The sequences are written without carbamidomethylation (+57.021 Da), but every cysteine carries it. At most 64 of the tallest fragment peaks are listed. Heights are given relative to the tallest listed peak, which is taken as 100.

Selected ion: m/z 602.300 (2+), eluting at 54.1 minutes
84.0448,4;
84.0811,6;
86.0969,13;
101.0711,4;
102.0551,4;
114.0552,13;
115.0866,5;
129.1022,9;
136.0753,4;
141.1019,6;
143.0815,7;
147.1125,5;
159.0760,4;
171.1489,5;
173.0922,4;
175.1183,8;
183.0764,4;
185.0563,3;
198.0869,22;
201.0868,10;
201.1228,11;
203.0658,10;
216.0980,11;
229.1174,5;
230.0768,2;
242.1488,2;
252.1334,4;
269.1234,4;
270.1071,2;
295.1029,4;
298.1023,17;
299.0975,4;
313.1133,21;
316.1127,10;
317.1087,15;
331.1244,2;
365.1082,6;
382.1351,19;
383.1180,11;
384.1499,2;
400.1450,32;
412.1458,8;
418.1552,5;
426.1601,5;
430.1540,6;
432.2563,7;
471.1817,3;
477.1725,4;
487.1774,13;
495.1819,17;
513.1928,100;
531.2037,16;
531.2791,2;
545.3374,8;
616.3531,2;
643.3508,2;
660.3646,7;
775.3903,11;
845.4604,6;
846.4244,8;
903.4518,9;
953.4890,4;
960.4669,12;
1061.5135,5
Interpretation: AATGGADDLSAVR
Certainty: 99%
Modified residues: none; Chemical formula: C48H82N16O20; Cleavages seen: 9 of 12; From protein: FHF complex subunit HOOK-interacting protein 1B (Fhip1b, Q3U2I3); Location: 58-70; Organism: Mus musculus
Ion assignments:
86.0969  L/I immonium
115.0866  a2
143.0815  b2
175.1183  y1
432.2563  y4
545.3374  y5
643.3508  y6-NH3
660.3646  y6
775.3903  y7
846.4244  y8
903.4518  y9
960.4669  y10
1061.5135  y11

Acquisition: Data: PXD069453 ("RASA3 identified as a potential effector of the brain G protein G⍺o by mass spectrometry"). The material is from Mus musculus. Whole brain lysate pretreated with GDP or GTPγS; anti-Gαo or control IgG crosslinked-bead IP; short SDS-PAGE gel plug, in-gel trypsin digestion; nanoACQUITY UPLC C18, Q Exactive Plus DDA HCD. Conditions of this sample: material: whole brain lysate immunoprecipitate; treatment: anti-Gαo IP, GDP; dose: 100 µM nucleotide; extract: gel plug in-gel tryptic digest. Cleaved with trypsin. Instrument for these spectra: Q Exactive Plus.